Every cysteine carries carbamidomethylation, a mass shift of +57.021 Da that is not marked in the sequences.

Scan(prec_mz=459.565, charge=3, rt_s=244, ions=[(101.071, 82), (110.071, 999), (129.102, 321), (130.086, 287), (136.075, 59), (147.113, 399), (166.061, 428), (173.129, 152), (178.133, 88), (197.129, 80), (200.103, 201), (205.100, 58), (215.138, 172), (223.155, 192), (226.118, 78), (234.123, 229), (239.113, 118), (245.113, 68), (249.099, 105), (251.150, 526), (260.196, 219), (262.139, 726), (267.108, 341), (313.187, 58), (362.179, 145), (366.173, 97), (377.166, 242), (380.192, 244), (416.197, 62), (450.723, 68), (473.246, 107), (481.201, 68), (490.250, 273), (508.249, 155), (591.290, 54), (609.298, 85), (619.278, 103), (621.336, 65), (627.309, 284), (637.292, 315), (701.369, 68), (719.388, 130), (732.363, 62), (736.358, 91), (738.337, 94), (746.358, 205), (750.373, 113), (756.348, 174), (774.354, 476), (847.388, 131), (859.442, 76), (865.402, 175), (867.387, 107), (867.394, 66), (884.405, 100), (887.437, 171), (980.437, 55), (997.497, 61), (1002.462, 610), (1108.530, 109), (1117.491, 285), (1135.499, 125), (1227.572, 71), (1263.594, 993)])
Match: IHELQEHIDDK
Chance of being right: 0.99
Modified residues: none
Formula: C59H93N17O21
Monoisotopic mass: 1375.6732 Da
Share of listed intensity explained: 60%
Precursor neutral mass: 1375.673 Da
Fragment annotation:
* 110.071 = imm H
* 1263.594 = y10
* 262.139 = y2
* 251.150 = b2
* 147.113 = y1
* 267.108 = int HE
* 129.102 = y1-H2O
* 130.086 = y1-NH3
* 627.309 = y5
* 490.250 = y4
* 380.192 = b3
* 377.166 = y3
* 223.155 = a2
* 756.348 = y6
* 887.437 = b7
* 508.249 = int HELQ
* 362.179 = b3-H2O
* 239.113 = int HE-CO
* 750.373 = b6
* 1108.530 = y9-H2O
* 867.387 = y7-NH3
* 249.099 = int HE-H2O
* 884.405 = y7
* 738.337 = y6-H2O
* 609.298 = y5-H2O
* 101.071 = imm Q
* 859.442 = a7
* 481.201 = int HIDD
* 245.113 = y2-NH3
* 621.336 = b5
* 732.363 = b6-H2O
* 997.497 = y8

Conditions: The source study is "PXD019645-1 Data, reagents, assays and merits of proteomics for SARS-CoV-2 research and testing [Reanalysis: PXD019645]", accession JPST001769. The proteins were cleaved with trypsin. Instrument: Orbitrap Fusion Lumos.